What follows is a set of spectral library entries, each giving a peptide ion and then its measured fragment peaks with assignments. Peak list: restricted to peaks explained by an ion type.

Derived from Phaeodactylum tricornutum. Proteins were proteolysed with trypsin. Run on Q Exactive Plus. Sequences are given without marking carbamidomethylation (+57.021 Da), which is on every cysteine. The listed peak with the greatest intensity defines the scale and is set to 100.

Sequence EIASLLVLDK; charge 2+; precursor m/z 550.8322
84.045 (8) (imm E-18)
84.081 (9) (imm K-17)
86.097 (61) (imm L/I)
102.055 (8) (a1)
129.102 (15) (y1-18)
130.086 (7) (y1-17)
131.081 (12) (int(AS-28))
141.065 (7) (int(AS-18))
147.112 (18) (y1)
159.076 (8) (int(AS))
173.128 (9) (int(SL-28))
185.164 (7) (int(LV-28))
199.180 (3) (int(LL-28))
201.123 (9) (int(SL))
213.159 (9) (int(LV))
215.138 (100) (a2)
225.123 (11) (b2-18)
227.175 (7) (int(LL))
243.133 (14) (b2)
244.129 (4) (y2-18)
254.149 (13) (int(IAS-18))
262.139 (30) (y2)
272.159 (9) (int(IAS))
296.160 (10) (b3-18)
296.195 (2) (int(SLL-18))
314.206 (12) (int(SLL))
326.242 (6) (int(LLV))
328.186 (3) (int(VLD))
357.211 (2) (y3-18)
375.223 (38) (y3)
383.191 (9) (b4-18)
385.242 (14) (y7-18^2)
413.275 (6) (int(SLLV))
441.270 (3) (int(LVLD))
474.291 (26) (y4)
496.275 (4) (b5-18)
587.375 (28) (y5)
700.458 (15) (y6)
787.490 (20) (y7)
840.514 (2) (y8-18)
858.526 (27) (y8)
Confidence: very strong, 99%

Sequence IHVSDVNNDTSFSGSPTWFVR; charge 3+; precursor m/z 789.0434
171.076 (13) (int(TS-18))
171.112 (20) (int(PT-28))
175.118 (58) (y1)
187.107 (13) (int(VS))
189.086 (12) (int(TS))
199.107 (18) (int(PT))
207.111 (19) (int(SF-28))
235.107 (14) (int(SF))
237.134 (37) (int(HV))
251.149 (54) (b2)
350.215 (27) (b3)
497.730 (12) (b9^2)
552.274 (30) (b5)
607.334 (21) (y4)
651.345 (28) (b6)
708.376 (17) (y5)
765.383 (24) (b7)
805.434 (85) (y6)
879.426 (16) (b8)
892.474 (24) (y7)
949.487 (87) (y8)
994.459 (19) (b9)
1018.501 (16) (y9-18)
1036.519 (100) (y9)
1164.529 (20) (b11-18)
1183.581 (36) (y10)
1270.623 (30) (y11)
Confidence: very strong, 99%

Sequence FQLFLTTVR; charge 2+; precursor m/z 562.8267
84.045 (5) (imm Q-17)
86.097 (53) (imm L/I)
101.071 (4) (imm Q)
120.081 (100) (imm F)
158.092 (3) (y1-17)
173.128 (3) (int(TV-28))
175.119 (17) (y1)
187.143 (1) (int(LT-28))
197.128 (2) (int(LT-18))
201.122 (3) (int(TV))
214.155 (1) (int(QL-28))
215.139 (3) (int(LT))
233.164 (5) (int(LF-28))
242.149 (1) (int(QL))
248.139 (2) (a2)
257.160 (1) (y2-17)
259.106 (11) (b2-17)
261.159 (5) (int(LF))
274.186 (1) (y2)
276.134 (39) (b2)
372.190 (1) (b3-17)
375.233 (2) (y3)
389.217 (5) (b3)
459.254 (1) (y4-17)
476.282 (10) (y4)
480.284 (4) (y8-18^2)
589.365 (16) (y5)
736.433 (31) (y6)
849.516 (52) (y7)
960.552 (8) (y8-17)
977.567 (1) (y8)
Confidence: very strong, 99%

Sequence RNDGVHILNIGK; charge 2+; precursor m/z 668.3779
110.071 (26) (imm H)
129.102 (66) (y1-18)
130.086 (17) (y1-17)
143.117 (16) (int(IG-28))
147.112 (36) (y1)
171.112 (10) (int(IG))
186.123 (14) (y2-18)
187.107 (14) (y2-17)
204.133 (46) (y2)
228.133 (12) (int(LN))
230.077 (8) (int(ND))
317.217 (26) (y3)
340.166 (85) (b6^2)
386.176 (22) (b3)
396.707 (46) (b7^2)
431.259 (18) (y4)
453.251 (19) (b8^2)
510.271 (100) (b9^2)
542.268 (22) (b5)
544.346 (13) (y5)
566.815 (17) (b10^2)
659.865 (18) (precursor-17^2)
679.325 (32) (b6)
764.411 (17) (a7)
792.404 (22) (b7)
905.494 (18) (b8)
1019.534 (20) (b9)
Confidence: very strong, 99%

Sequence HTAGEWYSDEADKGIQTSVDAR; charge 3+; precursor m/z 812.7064
175.118 (11) (y1)
187.070 (3) (int(GE))
211.118 (8) (a2)
221.102 (4) (b2-18)
229.129 (4) (y2-17)
239.112 (44) (b2)
244.128 (6) (int(DK))
245.075 (4) (int(DE))
246.154 (100) (y2)
332.106 (3) (int(SDE))
359.153 (3) (int(TAGE))
361.181 (6) (y3)
444.184 (3) (int(AGEW))
478.202 (5) (b5-18)
496.214 (9) (b5)
537.795 (8) (y10^2)
547.280 (10) (y5)
648.327 (23) (y6)
654.293 (4) (a6)
664.280 (6) (b6-18)
682.291 (10) (b6)
695.352 (4) (y13^2)
758.378 (5) (y7-18)
759.360 (7) (y7-17)
765.312 (4) (b14-18^2)
776.385 (31) (y7)
796.378 (5) (y15^2)
806.698 (11) (precursor-18^3)
817.363 (4) (a7)
827.340 (6) (b7-18)
845.351 (7) (b7)
877.906 (6) (y16^2)
889.469 (13) (y8)
914.376 (3) (b8-18)
932.391 (3) (b8)
946.490 (57) (y9)
970.947 (5) (y17^2)
1029.399 (6) (b9-18)
1047.415 (9) (b9)
1063.977 (4) (y19^2)
1074.587 (14) (y10)
1099.500 (11) (y20^2)
1150.022 (6) (y21^2)
1158.441 (4) (b10-18)
1176.454 (5) (b10)
1189.613 (10) (y11)
1247.492 (5) (b11)
1260.650 (7) (y12)
1344.511 (6) (b12-18)
1362.516 (10) (b12)
1389.689 (5) (y13)
1504.710 (4) (y14)
1591.751 (10) (y15)
1754.796 (5) (y16)
Confidence: very strong, 99%

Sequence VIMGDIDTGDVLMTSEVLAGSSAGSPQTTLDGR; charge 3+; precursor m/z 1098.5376
226.118 (7) (int(PQ))
230.114 (5) (int(QT))
232.140 (56) (y2)
302.151 (4) (int(IMG))
304.097 (13) (int(MGD))
316.149 (5) (int(SEV))
347.168 (14) (y3)
444.232 (11) (y8^2)
460.250 (9) (y4)
516.245 (15) (b5)
561.298 (9) (y5)
629.334 (11) (b6)
662.343 (16) (y6)
744.351 (9) (b7)
845.404 (9) (b8)
887.458 (74) (y8)
974.489 (33) (y9)
1013.492 (9) (y10-18)
1017.451 (22) (b10)
1031.513 (100) (y10)
1102.554 (37) (y11)
1116.516 (27) (b11)
1171.560 (4) (y12-18)
1189.589 (29) (y12)
1229.608 (34) (b12)
1276.609 (22) (y13)
1315.629 (11) (y14-18)
1316.603 (5) (y14-17)
1333.632 (72) (y14)
1360.649 (14) (b13)
1404.667 (30) (y15)
1517.752 (15) (y16)
1616.821 (7) (y17)
Confidence: very strong, 99%